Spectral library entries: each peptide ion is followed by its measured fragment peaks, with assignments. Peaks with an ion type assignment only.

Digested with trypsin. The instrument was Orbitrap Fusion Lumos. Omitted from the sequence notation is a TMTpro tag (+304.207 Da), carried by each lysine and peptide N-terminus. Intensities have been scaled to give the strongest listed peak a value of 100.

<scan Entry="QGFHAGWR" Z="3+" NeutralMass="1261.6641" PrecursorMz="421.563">
<mz>110.07 120.08 175.12 209.10 216.11 244.11 257.14 285.13 305.21 313.66 342.16 344.17 361.20 387.71 418.22 433.27 472.23 489.26 490.30 609.37 626.31 637.36 773.38 830.40</mz>
<height>70 23 17 10 2 7 3 3 11 26 5 6 4 11 37 25 7 100 69 38 33 50 6 29</height>
<ann>"imm. H" "imm. F" "y1" "HA internal" "GW-CO internal" "GW internal" "FH-CO internal" "FH internal" "whole tag" "y5 2+" "GFH internal" "y2-NH3" "y2" "b4 2+" "y3" "b1" "y4-NH3" "y4" "b2" "a3" "y5" "b3" "y6" "y7"</ann>
</scan>
Match confidence: very strong, 99%

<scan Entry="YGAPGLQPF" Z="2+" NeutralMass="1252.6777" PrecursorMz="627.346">
<mz>155.08 166.09 242.15 263.14 268.16 305.21 373.19 396.22 440.28 468.28 525.30 568.34 596.33 658.35 693.39 722.42 750.41 835.50 863.49 963.55 991.55</mz>
<height>6 7 2 100 6 4 8 12 5 17 29 24 95 1 2 3 61 21 28 6 17</height>
<ann>"PG internal" "y1" "LQ internal" "y2" "PGL internal" "whole tag" "y3-H2O" "PGLQ internal" "a1" "b1" "b2" "a3" "b3" "y6" "b4" "a5" "b5" "a6" "b6" "a7" "b7"</ann>
</scan>
Match confidence: very strong, 99%

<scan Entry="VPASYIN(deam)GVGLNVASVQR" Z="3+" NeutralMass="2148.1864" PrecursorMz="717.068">
<mz>136.08 285.15 305.21 376.29 404.28 489.27 560.31 572.37 641.39 659.40 773.42 794.47 804.46 822.47 886.51 926.51 935.55 943.53 1042.60 1099.62 1107.60 1196.63 1197.63 1214.65 1327.74</mz>
<height>47 6 20 15 100 17 36 20 56 64 41 14 18 75 12 4 15 73 11 21 5 4 9 66 6</height>
<ann>"imm. Y" "GLN internal" "whole tag" "a1" "b1" "y4" "y5" "b3" "b4-H2O" "b4" "y7" "a5" "b5-H2O" "b5" "y8" "y9-NH3" "b6" "y9" "y10" "y11" "b8" "y12-H2O" "y12-NH3" "y12" "y13"</ann>
</scan>
Match confidence: very strong, 99%